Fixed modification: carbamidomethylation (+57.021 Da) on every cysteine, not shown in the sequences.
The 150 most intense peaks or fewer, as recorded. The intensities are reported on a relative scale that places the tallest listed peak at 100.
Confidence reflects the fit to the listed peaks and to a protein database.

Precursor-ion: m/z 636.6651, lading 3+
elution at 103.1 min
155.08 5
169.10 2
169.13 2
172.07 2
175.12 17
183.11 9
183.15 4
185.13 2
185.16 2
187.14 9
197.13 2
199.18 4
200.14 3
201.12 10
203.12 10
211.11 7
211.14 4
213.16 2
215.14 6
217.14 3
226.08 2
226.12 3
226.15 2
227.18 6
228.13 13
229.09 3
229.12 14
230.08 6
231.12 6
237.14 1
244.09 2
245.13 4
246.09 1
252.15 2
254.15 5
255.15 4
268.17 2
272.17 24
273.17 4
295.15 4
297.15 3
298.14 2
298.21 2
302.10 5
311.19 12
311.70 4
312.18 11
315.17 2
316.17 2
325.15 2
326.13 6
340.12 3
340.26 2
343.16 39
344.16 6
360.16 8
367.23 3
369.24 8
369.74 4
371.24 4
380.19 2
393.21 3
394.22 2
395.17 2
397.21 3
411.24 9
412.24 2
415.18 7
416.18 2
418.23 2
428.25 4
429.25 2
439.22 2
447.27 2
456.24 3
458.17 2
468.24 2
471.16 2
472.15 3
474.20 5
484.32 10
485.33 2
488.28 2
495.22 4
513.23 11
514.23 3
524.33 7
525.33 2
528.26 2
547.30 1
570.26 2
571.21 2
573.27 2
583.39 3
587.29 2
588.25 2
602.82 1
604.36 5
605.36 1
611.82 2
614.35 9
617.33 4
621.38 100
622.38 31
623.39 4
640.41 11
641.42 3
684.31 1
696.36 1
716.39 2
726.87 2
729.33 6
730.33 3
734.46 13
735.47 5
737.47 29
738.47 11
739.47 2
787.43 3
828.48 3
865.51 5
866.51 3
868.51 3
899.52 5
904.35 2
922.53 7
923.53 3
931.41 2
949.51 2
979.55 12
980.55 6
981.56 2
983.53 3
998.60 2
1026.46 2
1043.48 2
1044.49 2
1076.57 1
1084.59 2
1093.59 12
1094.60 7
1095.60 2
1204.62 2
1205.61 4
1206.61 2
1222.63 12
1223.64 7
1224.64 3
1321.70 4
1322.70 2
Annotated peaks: int(NG) = 172.07, y1 = 175.12, int(IP-CO) = 183.15, int(LV-CO) = 185.16, a2 = 200.14, int(MV-CO) = 203.12, b2-NH3 = 211.11, int(IP) = 211.14, int(LV) = 213.16, int(IM-CO) = 217.14, int(EN-H2O) = 226.08, b2 = 228.13, int(NGG) = 229.09, int(ND) = 230.08, int(MV) = 231.12, int(VH) = 237.14, int(EN) = 244.09, int(IM) = 245.13, int(GGM) = 246.09, y2-NH3 = 295.15, y5 2+ = 311.19, y5 2+ iso1 = 311.70, y2 = 312.18, a3 = 315.17, b3-H2O = 325.15, b3-NH3 = 326.13, b3 = 343.16, b3 iso1 = 344.16, a4 = 428.25, a4 iso1 = 429.25, b4-NH3 = 439.22, int(PLVH) = 447.27, b4 = 456.24, int(NDIM) = 474.20, y4 = 524.33, y4 iso1 = 525.33, y10 2+ = 547.30, b5-NH3 = 570.26, b5 = 587.29, y11-H2O 2+ = 602.82, y5-NH3 = 604.36, y5-NH3 iso1 = 605.36, y11 2+ = 611.82, y5 = 621.38, y5 iso1 = 622.38, y5 iso2 = 623.39, y13 2+ = 726.87, y6 = 734.46, y6 iso1 = 735.47, y7 = 865.51, y7 iso1 = 866.51, y8 = 922.53, y8 iso1 = 923.53, y9 = 979.55, y9 iso1 = 980.55, y9 iso2 = 981.56, b10-NH3 = 1026.46, b10 = 1043.48, b10 iso1 = 1044.49, y10-NH3 = 1076.57, y10 = 1093.59, y10 iso1 = 1094.60, y10 iso2 = 1095.60, y11-H2O = 1204.62, y11-NH3 = 1205.61, y11-NH3 iso1 = 1206.61, y11 = 1222.63, y11 iso1 = 1223.64, y11 iso2 = 1224.64, y12 = 1321.70, y12 iso1 = 1322.70
Putative peptide: LNDIMVENGGMIPLVHR
Assignment confidence: almost certain
Other possibilities: none
Modifications: none
Calculated mass: 1906.9757 Da
Error: -1.2 ppm
Intensity explained: 57%
Backbone bonds with an ion: 14 of 16
Protein: Peptide/opine/nickel uptake family ABC transporter, periplasmic substrate-binding protein (SPO2814, Q5LPN4)
Taxon: Ruegeria pomeroyi
Precursor neutral mass: 1906.973 Da
Stretches of unproven order: L1-N2, L14-V15
Another precursor seems to contribute: IDADLPAGATDMPGVIVPR [z=3] - b2 = 229.12, y2 = 272.17, y3 = 371.24, b4 = 415.18, y4 = 484.32, y5 = 583.39, y6 = 640.41, b7 = 696.36, y7 = 737.47, y8 = 868.51, y9 = 983.53, y10 = 1084.59

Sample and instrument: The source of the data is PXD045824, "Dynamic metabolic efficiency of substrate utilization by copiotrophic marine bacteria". Species listed for the study: Alteromonas macleodii and Ruegeria pomeroyi DSS-3. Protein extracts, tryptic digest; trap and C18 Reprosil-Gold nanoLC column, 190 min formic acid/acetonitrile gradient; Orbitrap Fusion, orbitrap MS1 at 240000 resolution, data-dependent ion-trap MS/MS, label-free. Recorded for this sample: strain: DSS-3; material: cells; medium: acetate. Digested with trypsin. The measurements were made on Orbitrap Fusion.